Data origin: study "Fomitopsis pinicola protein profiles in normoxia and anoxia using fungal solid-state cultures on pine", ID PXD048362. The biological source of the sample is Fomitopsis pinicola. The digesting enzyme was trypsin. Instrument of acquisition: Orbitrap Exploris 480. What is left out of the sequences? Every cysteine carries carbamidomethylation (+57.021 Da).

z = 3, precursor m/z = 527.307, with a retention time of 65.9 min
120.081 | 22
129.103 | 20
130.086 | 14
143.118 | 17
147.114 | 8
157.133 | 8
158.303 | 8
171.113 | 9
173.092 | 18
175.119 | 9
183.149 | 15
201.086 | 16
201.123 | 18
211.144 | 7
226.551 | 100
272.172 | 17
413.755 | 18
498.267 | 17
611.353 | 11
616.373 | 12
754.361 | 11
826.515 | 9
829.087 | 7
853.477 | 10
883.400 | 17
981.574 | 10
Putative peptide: AELATIKLEIPEPR - very high, 99%
PTMs: none
Cleavages seen: 7 of 13
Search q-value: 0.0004
Observed mass: 1578.899 Da
Order not fixed by the main ion series: A1-E2, L3-I6, L8-E9, P11-E12
Peaks accounted for:
mz,ion
175.119,y1
272.172,y2
498.267,y4
611.353,y5
853.477,y7
981.574,y8
201.086,b2
173.092,a2